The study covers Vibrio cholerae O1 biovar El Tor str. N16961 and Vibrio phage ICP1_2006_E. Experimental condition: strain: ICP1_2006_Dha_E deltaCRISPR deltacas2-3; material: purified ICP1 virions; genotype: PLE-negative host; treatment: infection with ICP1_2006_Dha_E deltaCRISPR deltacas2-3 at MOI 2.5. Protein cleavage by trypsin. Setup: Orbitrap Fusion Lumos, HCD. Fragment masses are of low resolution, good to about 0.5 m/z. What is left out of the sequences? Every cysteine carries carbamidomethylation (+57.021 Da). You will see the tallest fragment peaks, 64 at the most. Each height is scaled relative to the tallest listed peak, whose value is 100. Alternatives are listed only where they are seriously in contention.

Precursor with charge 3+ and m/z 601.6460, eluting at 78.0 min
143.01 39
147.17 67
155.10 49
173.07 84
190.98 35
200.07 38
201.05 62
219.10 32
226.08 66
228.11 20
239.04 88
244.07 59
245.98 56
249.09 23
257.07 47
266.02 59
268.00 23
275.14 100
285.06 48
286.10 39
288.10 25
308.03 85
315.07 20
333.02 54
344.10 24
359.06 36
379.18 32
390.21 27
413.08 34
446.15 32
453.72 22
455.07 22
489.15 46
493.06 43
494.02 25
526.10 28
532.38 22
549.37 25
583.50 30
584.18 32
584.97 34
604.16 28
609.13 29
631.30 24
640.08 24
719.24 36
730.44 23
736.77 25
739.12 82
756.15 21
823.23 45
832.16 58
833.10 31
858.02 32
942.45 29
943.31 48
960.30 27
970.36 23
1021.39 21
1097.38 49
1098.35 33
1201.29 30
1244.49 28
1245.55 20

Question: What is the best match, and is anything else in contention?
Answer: LSMNLFHQIDDVDKK
Estimated confidence: near certain

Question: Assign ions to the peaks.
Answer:
y1	147.17
y2	275.14
y3	390.21
y4	489.15
y5	604.16
y6	719.24
y7	832.16
y8	960.30
y9	1097.38
y9²⁺	549.37
y10	1244.49
y12²⁺	736.77
b2	201.05
b4	446.15
y2-H2O	257.07
a2	173.07
b13-H2O²⁺ or b13-NH3²⁺	756.15
y7+i	833.10
y9+i	1098.35
y10+i	1245.55